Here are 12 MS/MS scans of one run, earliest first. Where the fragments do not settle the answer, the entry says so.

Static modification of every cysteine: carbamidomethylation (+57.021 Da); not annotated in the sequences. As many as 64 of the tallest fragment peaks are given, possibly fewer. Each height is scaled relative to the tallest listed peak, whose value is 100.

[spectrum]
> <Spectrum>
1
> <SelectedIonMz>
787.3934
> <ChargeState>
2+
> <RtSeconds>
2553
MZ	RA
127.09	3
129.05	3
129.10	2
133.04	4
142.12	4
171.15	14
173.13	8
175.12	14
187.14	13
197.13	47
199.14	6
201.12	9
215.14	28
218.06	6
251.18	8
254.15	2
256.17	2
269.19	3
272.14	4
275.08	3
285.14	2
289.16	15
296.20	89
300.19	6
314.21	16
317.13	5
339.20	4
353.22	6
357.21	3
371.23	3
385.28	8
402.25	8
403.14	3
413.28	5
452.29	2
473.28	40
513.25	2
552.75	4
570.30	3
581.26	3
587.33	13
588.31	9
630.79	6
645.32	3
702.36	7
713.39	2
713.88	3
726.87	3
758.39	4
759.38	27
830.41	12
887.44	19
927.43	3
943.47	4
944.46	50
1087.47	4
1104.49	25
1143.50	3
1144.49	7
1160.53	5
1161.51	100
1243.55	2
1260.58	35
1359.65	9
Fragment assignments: 1161.51 y12, 296.20 b3-H2O, 944.46 y10, 197.13 b2-H2O, 473.28 y4, 1260.58 y13, 215.14 b2, 759.38 y7, 1104.49 y11, 887.44 y9, 314.21 b3, 289.16 y2, 171.15 int VV-CO, 175.12 y1, 587.33 y5, 187.14 a2, 830.41 y8, 201.12 int TV, 1359.65 y14, 385.28 a4, 402.25 y3, 173.13 int TV-CO, 1144.49 y12-NH3, 702.36 y6, 300.19 int TVV, 199.14 int VV, 630.79 y13^2, 218.06 int GC, 317.13 int VGC, 413.28 b4, 133.04 imm. C(cam), 552.75 y11^2, 1087.47 y11-NH3, 272.14 y2-NH3, 357.21 int TVVG, 927.43 y10-NH3, 581.26 y12^2, 570.30 y5-NH3, 275.08 int GCG, 1243.55 y13-NH3, 452.29 b5-H2O, 256.17 int VVG
Match: ITVVGCGGAGN(+0.98)NAINR (confidence 0.55); or ITVVGCGGAGNN(+0.98)AINR (confidence 0.45)
Localization is not certain.

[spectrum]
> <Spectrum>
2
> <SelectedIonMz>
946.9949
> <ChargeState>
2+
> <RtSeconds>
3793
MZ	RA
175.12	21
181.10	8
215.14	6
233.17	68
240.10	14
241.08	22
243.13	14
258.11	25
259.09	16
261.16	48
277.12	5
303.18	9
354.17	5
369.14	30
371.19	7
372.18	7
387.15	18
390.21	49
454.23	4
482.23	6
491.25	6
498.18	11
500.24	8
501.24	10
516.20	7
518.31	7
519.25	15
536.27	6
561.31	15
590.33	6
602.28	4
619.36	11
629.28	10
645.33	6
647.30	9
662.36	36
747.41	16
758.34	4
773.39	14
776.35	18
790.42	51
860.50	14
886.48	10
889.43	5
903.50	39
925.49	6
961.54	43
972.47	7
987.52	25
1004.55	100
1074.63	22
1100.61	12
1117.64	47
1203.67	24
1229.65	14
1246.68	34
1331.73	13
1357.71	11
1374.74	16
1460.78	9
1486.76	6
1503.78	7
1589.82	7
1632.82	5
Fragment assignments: 1004.55 y8, 233.17 a2, 790.42 y6, 390.21 b3, 261.16 b2, 1117.64 y9, 903.50 y7, 662.36 y5, 1246.68 y10, 369.14 int EEQ-H2O, 258.11 int EQ, 987.52 y8-NH3, 241.08 int EE-H2O, 175.12 y1, 387.15 int EEQ, 776.35 b6, 259.09 int EE, 1374.74 y11, 519.25 b4, 561.31 y4, 1229.65 y10-NH3, 773.39 y6-NH3, 243.13 int LE, 240.10 int EQ-H2O, 1100.61 y9-NH3, 1357.71 y11-NH3, 501.24 b4-H2O, 886.48 y7-NH3, 647.30 b5, 303.18 y2, 500.24 int LEEQ, 516.20 int EEQE, 372.18 int LEE, 371.19 int QEI, 972.47 b8-H2O, 1503.78 b12, 215.14 int IT, 1486.76 b12-NH3, 645.33 y5-NH3, 491.25 a4, 354.17 int LEE-H2O, 1632.82 y13, 889.43 b7, 758.34 b6-H2O
Match: FLEEQEITLQTK(+43.01)SQR (confidence 0.90)
Chemical formula: C81H133N23O29
Bonds covered: 13 of 14

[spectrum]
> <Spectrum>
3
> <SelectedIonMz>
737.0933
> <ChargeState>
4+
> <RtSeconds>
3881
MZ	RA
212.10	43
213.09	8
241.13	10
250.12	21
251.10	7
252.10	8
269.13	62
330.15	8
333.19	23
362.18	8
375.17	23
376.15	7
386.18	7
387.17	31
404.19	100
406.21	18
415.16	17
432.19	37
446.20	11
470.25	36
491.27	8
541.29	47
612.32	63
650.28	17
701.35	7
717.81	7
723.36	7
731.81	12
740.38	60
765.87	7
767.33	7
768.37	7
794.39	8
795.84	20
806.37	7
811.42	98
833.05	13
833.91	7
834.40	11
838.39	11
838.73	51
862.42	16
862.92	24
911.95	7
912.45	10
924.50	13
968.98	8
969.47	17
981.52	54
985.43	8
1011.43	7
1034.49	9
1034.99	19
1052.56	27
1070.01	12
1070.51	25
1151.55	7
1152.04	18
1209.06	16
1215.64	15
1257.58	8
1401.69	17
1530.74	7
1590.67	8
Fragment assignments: 404.19 a4, 811.42 y8, 612.32 y6, 269.13 b3, 740.38 y7, 981.52 y10, 838.73 y24^3, 541.29 y5, 212.10 int PN, 432.19 b4, 470.25 y4, 1052.56 y11, 1070.51 y21^2, 862.92 y17^2, 333.19 y3, 375.17 int PNY, 1034.99 y20^2, 1152.04 y22^2, 406.21 y8^2, 969.47 y19^2, 415.16 b4-NH3, 1401.69 y14, 1209.06 y23^2, 1215.64 y12, 924.50 y9, 834.40 y16^2, 446.20 int PNYA, 241.13 a3, 912.45 y18^2, 491.27 y10^2, 362.18 y7-NH3^2, 794.39 y8-NH3, 1257.58 y24^2, 252.10 b3-NH3, 1011.43 b19^2, 765.87 y15^2, 723.36 y7-NH3, 806.37 y23^3, 1530.74 y15, 701.35 y14^2
Match: GPNYPNYAMNVGHQ(+0.98)GEYAGIAQAAHSAR (confidence 0.45); or GPNYPNYAMN(+0.98)VGHQGEYAGIAQAAHSAR (confidence 0.35); or GPNYPN(+0.98)YAMNVGHQGEYAGIAQAAHSAR (confidence 0.15)
Localization is not certain.

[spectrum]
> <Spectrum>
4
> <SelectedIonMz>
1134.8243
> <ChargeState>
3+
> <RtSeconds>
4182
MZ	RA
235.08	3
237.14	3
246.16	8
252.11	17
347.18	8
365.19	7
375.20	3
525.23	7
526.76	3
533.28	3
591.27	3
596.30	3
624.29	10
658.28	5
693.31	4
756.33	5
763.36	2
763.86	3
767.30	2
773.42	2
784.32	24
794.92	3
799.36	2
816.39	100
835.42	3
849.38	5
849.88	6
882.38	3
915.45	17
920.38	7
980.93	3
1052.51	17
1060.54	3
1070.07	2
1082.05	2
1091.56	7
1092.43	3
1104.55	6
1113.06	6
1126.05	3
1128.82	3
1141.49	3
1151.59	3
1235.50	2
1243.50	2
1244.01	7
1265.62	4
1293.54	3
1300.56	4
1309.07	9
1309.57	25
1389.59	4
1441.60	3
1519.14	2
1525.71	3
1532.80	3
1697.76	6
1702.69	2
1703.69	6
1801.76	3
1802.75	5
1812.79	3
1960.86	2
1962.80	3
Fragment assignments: 816.39 y7, 1309.57 y23^2 iso1, 784.32 b6, 1052.51 y9, 252.11 b2, 915.45 y8, 624.29 b5, 1309.07 y23^2, 347.18 b3-H2O, 246.16 y2, 1244.01 b21^2 iso1, 525.23 b4, 365.19 b3, 1703.69 b14, 849.88 y15^2 iso1, 1697.76 y15, 658.28 int PPYNAD, 849.38 y15^2, 756.33 a6, 1300.56 y23-NH3^2, 1265.62 y11, 1151.59 y10, 596.30 a5, 1441.60 b12, 237.14 int VH, 1812.79 y16, 1141.49 b9, 1525.71 y13, 526.76 y9^2, 235.08 b2-NH3, 375.20 y3, 763.86 y13^2 iso1, 591.27 y5, 1243.50 b21^2, 767.30 b6-NH3, 763.36 y13^2, 799.36 y7-NH3
Match: HNLCVCPPYNADFDGDEMNVHVPQSEEAR selected as M+2 (confidence 0.98)
Chemical formula: C142H210N42O50S3
Bonds covered: 18 of 28

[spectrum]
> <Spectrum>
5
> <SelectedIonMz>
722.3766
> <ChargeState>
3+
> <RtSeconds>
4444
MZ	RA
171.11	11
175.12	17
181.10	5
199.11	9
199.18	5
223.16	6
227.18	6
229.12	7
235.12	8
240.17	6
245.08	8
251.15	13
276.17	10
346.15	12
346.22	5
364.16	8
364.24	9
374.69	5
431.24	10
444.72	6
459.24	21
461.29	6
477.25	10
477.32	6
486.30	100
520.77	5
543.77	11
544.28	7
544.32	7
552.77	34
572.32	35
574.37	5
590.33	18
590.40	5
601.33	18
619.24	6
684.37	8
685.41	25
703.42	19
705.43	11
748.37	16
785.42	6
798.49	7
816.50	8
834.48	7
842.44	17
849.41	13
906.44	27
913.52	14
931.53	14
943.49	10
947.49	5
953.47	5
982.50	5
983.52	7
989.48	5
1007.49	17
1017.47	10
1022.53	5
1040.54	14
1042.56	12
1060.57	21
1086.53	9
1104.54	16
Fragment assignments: 486.30 y4, 572.32 b5-H2O, 552.77 y10^2, 906.44 y8, 685.41 b6-H2O, 459.24 b4-H2O, 1060.57 b9, 703.42 b6, 601.33 y5, 590.33 b5, 175.12 y1, 1007.49 y9, 842.44 y8-CH4SO, 1104.54 y10, 748.37 y6, 931.53 b8, 913.52 b8-H2O, 1040.54 y10-CH4SO, 251.15 int HL, 849.41 y7, 1042.56 b9-H2O, 346.15 b3-H2O, 543.77 y10-H2O^2, 477.25 b4, 943.49 y9-CH4SO, 276.17 y2, 364.24 int HLI, 199.11 a2, 1086.53 y10-H2O, 245.08 int DE, 364.16 b3, 684.37 y6-CH4SO, 235.12 int PH, 816.50 b7, 229.12 int LD, 798.49 b7-H2O, 444.72 y8-H2O^2, 477.32 int HLIL, 227.18 int LI, 461.29 int PHLI, 785.42 y7-CH4SO, 223.16 int HL-CO, 619.24 int PTGTM(+15.99)D, 574.37 int PHLIL, 199.18 int LI-CO, 989.48 y9-H2O, 374.69 y6^2, 520.77 y10-CH4SO^2
Match: EPHLILLDEPTGTM(+15.99)DPITR selected as M+1 (confidence 0.99)
Chemical formula: C94H154N24O32S
Bonds covered: 15 of 18

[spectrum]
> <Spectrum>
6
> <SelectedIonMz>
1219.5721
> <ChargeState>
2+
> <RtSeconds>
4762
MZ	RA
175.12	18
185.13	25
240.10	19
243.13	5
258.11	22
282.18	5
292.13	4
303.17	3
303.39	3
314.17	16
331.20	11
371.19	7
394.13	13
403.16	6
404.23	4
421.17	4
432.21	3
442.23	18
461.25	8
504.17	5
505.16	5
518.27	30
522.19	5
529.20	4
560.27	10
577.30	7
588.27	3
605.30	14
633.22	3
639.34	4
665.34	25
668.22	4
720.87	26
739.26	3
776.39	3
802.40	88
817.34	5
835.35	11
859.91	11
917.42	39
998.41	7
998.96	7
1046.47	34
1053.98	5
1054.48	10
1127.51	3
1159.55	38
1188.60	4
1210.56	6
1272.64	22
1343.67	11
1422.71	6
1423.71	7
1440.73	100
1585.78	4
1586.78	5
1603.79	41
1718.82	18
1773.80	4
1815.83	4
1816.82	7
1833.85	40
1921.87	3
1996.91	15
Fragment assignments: 1833.85 y16, 917.42 y16^2, 185.13 b2, 665.34 y12^2, 442.23 b4, 1718.82 y15, 175.12 y1, 314.17 b3, 1996.91 y17, 605.30 b5, 859.91 y15^2, 1054.48 y18-NH3^2, 1816.82 y16-NH3, 998.96 y17^2, 577.30 a5, 371.19 int LEQ, 403.16 int EQY-H2O, 1210.56 precursor-H2O^2, 282.18 int PAL, 1053.98 y18-H2O^2, 421.17 int EQY, 1815.83 y16-H2O, 639.34 int PALLED, 1127.51 y19^2, 588.27 b5-NH3
Match: ALEQYDEYPALLEDHFGGSQR (confidence 0.85); or something unlisted (confidence 0.15)
Chemical formula: C108H156N28O37
Bonds covered: 7 of 20

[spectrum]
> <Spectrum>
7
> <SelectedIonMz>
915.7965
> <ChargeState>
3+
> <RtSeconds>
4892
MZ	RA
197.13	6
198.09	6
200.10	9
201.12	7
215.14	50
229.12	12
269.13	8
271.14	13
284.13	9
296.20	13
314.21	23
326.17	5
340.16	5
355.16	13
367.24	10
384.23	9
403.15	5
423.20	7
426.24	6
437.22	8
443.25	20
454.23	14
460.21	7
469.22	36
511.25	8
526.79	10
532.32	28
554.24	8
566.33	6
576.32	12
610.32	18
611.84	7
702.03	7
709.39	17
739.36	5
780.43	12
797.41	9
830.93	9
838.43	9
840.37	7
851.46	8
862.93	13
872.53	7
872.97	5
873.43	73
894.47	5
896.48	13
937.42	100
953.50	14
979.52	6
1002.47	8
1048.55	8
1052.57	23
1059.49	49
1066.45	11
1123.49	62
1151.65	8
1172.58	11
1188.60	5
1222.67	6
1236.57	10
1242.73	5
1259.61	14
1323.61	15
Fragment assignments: 937.42 y8, 873.43 y8-CH4SO, 1123.49 y10, 215.14 b2, 1059.49 y10-CH4SO, 469.22 y8^2, 1052.57 b11, 314.21 b3, 443.25 b4, 1323.61 y12, 1259.61 y12-CH4SO, 953.50 b10, 454.23 int PGEAV, 271.14 int AAQ, 355.16 int PGEA, 896.48 b9, 296.20 b3-H2O, 229.12 int VE, 1172.58 y11-CH4SO, 1236.57 y11, 284.13 int EPG, 200.10 int AQ, 797.41 b8, 554.24 y4, 1002.47 y9-CH4SO, 437.22 y8-CH4SO^2, 511.25 int PGEAVG, 423.20 y3, 840.37 y7, 460.21 y8-H2O^2, 201.12 int SI, 197.13 b2-H2O, 1222.67 b13, 326.17 int VEP
Match: TLVEPGEAVGVVAAQSIGEPGTQMTM(+15.99)R selected as M+1 (confidence 0.90); or TLVEPGEAVGVVAAQSIGEPGTQM(+15.99)TMR selected as M+1 (confidence 0.10)
Localization is not certain.
Chemical formula: C115H194N32O41S2
Bonds covered: 15 of 26

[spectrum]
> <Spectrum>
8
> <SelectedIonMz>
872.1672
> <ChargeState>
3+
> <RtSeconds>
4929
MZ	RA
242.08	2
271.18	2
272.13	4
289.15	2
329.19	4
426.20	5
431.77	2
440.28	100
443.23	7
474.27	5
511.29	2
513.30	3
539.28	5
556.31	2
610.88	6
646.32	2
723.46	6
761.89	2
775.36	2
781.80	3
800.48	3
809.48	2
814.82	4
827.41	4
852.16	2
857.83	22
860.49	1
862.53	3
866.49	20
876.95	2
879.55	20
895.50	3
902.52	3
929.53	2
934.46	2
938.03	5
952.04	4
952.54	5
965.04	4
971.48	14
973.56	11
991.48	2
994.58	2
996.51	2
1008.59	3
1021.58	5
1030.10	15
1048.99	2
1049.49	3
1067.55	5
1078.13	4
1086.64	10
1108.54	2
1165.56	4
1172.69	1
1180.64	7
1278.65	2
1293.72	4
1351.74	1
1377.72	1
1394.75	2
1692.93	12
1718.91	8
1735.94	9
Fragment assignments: 440.28 y8^2, 879.55 y8, 866.49 precursor-NH3^3, 1030.10 y19^2, 973.56 y18^2, 1086.64 y20^2, 1735.94 b16, 1718.91 b16-NH3, 443.23 b4, 610.88 y11^2, 938.03 y17^2, 1021.58 y19-NH3^2, 539.28 b5-NH3, 426.20 b4-NH3, 329.19 y3, 272.13 b3, 814.82 y22^3, 965.04 y18-NH3^2, 1078.13 y20-NH3^2, 902.52 y16^2, 862.53 y8-NH3, 781.80 y21^3, 556.31 b5, 431.77 y8-NH3^2, 271.18 int VK(+43.01), 929.53 y17-NH3^2, 1394.75 b13, 994.58 y9, 1377.72 b13-NH3
Match: GDVK(+43.01)IIAATNRPDILDPAILRPGR (confidence 0.40); or something unlisted (confidence 0.60)

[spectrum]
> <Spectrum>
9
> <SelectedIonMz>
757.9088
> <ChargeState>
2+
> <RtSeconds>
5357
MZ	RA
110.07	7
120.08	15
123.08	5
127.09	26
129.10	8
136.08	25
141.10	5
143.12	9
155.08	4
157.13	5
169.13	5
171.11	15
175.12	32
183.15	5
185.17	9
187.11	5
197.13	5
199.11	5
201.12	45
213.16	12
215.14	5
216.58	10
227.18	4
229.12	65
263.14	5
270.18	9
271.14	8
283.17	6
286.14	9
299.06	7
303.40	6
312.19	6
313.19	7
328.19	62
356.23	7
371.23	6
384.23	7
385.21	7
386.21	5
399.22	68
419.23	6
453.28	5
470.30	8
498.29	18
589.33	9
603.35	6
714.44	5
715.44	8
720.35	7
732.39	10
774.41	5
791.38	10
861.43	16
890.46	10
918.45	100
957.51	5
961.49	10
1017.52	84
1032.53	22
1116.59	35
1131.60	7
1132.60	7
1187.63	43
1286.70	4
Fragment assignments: 918.45 y8, 1017.52 y9, 399.22 b4, 229.12 b2, 328.19 b3, 201.12 a2, 1187.63 y11, 1116.59 y10, 175.12 y1, 498.29 b5, 861.43 y7, 171.11 int VA, 213.16 int LV, 732.39 y6, 286.14 int VGE, 185.17 int LV-CO, 270.18 int VAV, 143.12 int VA-CO, 470.30 a5, 385.21 int VVGE, 603.35 y5, 419.23 y3, 371.23 a4, 197.13 int LT-H2O, 215.14 int LT, 1286.70 y12
Match: DLVAVVGEEALTE(+14.02)R (confidence 0.85); or something unlisted (confidence 0.15)
Chemical formula: C65H111N17O24
Bonds covered: 10 of 13

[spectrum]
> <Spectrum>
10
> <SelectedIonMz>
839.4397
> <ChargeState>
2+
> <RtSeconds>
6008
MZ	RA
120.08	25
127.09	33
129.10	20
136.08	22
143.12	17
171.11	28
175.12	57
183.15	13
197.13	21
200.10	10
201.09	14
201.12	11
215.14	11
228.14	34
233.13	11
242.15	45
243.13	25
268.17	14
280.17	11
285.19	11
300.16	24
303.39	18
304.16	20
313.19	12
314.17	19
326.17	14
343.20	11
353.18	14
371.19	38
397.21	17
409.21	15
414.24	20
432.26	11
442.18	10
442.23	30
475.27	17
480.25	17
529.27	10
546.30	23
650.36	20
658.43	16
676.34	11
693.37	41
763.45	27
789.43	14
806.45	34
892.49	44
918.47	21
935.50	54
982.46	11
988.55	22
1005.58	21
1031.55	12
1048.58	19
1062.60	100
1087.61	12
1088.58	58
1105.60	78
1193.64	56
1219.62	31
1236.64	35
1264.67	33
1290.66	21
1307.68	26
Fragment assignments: 1105.60 y9, 1088.58 y9-NH3, 175.12 y1, 935.50 y7, 242.15 b3, 693.37 y5, 371.19 b4, 1236.64 y10, 806.45 y6, 1219.62 y10-NH3, 442.23 b5, 171.11 int GL, 1307.68 y11, 243.13 int LE, 120.08 imm. F, 300.16 int GLE, 546.30 y4, 1290.66 y11-NH3, 918.47 y7-NH3, 304.16 y2, 414.24 a5, 1048.58 y8, 314.17 int LEA, 143.12 int GL-CO, 475.27 y3, 353.18 b4-H2O, 201.09 int EA, 789.43 y6-NH3, 1031.55 y8-NH3, 676.34 y5-NH3, 343.20 a4, 215.14 int LE-CO, 529.27 y4-NH3
Match: AGLEAMGLELFAK(+43.01)ER (confidence 0.85); or something unlisted (confidence 0.15)
Chemical formula: C73H120N20O23S
Bonds covered: 12 of 14

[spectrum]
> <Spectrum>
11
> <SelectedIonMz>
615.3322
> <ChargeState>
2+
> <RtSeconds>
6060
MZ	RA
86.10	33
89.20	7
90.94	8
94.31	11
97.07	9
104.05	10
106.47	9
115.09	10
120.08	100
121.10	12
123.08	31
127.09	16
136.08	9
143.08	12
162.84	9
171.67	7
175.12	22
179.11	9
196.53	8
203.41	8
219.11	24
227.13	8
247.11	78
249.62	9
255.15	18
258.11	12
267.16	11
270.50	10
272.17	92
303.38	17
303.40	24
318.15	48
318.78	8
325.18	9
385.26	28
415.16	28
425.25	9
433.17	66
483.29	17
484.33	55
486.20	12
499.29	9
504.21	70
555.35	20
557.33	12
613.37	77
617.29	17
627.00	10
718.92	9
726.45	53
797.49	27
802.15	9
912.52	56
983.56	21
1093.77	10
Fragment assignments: 120.08 imm. F, 272.17 y2, 247.11 b2, 613.37 y5, 504.21 b5, 433.17 b4, 912.52 y8, 484.33 y4, 726.45 y6, 318.15 b3, 86.10 imm. L/I, 415.16 b4-H2O, 385.26 y3, 797.49 y7, 219.11 a2, 175.12 y1, 983.56 y9, 255.15 y2-NH3, 617.29 b6, 258.11 int ADA, 486.20 b5-H2O
Match: (+27.99)-AFADALEVIPR (confidence 0.90)
Chemical formula: C56H88N14O17
Bonds covered: 9 of 10

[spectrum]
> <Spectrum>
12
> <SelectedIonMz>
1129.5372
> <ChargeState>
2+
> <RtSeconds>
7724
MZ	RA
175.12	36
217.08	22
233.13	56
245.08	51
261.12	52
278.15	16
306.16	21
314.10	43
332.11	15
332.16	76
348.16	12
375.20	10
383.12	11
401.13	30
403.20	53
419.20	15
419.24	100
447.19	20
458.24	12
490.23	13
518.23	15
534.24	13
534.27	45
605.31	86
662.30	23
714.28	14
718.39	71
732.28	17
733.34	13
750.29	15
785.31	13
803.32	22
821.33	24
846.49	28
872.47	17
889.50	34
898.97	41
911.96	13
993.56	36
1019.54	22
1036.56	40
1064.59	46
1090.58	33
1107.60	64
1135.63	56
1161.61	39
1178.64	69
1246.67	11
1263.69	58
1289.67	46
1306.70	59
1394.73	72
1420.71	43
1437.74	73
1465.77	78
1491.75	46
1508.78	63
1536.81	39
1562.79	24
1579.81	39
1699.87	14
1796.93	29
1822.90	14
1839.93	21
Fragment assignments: 419.24 y3, 605.31 y5, 332.16 int PYA, 1437.74 y12, 718.39 y6, 1178.64 y10, 1107.60 y9, 1508.78 y13, 1306.70 y11, 233.13 int PY-CO, 403.20 int PYAA, 261.12 int PY, 245.08 b2, 1491.75 y13-NH3, 1289.67 y11-NH3, 534.27 y4, 1420.71 y12-NH3, 314.10 b3-H2O, 1036.56 y8, 1161.61 y10-NH3, 1579.81 y14, 175.12 y1, 889.50 y7, 1090.58 y9-NH3, 401.13 b4-H2O, 1562.79 y14-NH3, 821.33 b8, 662.30 int PYAAMQ, 217.08 a2, 1019.54 y8-NH3, 803.32 b8-H2O, 306.16 y2, 1839.93 y16, 872.47 y7-NH3, 732.28 b7-H2O, 332.11 b3, 750.29 b7, 419.20 int SPYA, 1822.90 y16-NH3, 911.96 y16-NH3^2, 534.24 int PYAAM, 348.16 int SPY
Match: DESSPYAAMQAAFK(+43.01)IADLMR (confidence 0.90)
Chemical formula: C97H152N26O32S2
Bonds covered: 17 of 19

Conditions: Sample from Methanococcus maripaludis. Conditions of this sample: strain: JJ (DSM 2067); genome: CP026606; material: cells; medium: McSe medium. The protease here was trypsin. Spectra were recorded on Q Exactive using HCD fragmentation.